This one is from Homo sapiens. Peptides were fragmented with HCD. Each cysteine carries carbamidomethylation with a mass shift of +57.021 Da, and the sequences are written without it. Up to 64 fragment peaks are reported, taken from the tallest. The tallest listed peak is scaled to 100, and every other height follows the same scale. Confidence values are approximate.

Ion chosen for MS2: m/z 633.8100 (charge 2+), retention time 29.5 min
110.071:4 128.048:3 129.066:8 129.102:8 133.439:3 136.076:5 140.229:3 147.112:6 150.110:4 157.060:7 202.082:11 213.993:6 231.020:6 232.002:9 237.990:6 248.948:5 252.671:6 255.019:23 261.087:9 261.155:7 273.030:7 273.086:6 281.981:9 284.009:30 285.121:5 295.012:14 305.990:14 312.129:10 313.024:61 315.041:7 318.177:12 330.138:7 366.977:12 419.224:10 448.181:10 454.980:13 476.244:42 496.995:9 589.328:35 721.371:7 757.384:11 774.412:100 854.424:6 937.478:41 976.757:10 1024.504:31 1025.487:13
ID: GANSYGQLGTGNK - 99%
Modified residues: none; Chemical formula: C52H83N17O20; Calculated monoisotopic mass: 1265.6000 Da; Species: Homo sapiens; Neutral mass: 1265.605 Da; Stretches of unproven order: G1-A2, G6-Q7
Marked peaks: b_2 = 129.07 | y_1-H2O = 129.10 | imm Y = 136.08 | y_1 = 147.11 | int NS = 202.08 | y_2 = 261.16 | b_4-H2O = 312.13 | y_3 = 318.18 | b_4 = 330.14 | y_4 = 419.22 | y_5 = 476.24 | y_6 = 589.33 | y_8-NH3 = 757.38 | y_8 = 774.41 | y_9 = 937.48 | y_10 = 1024.50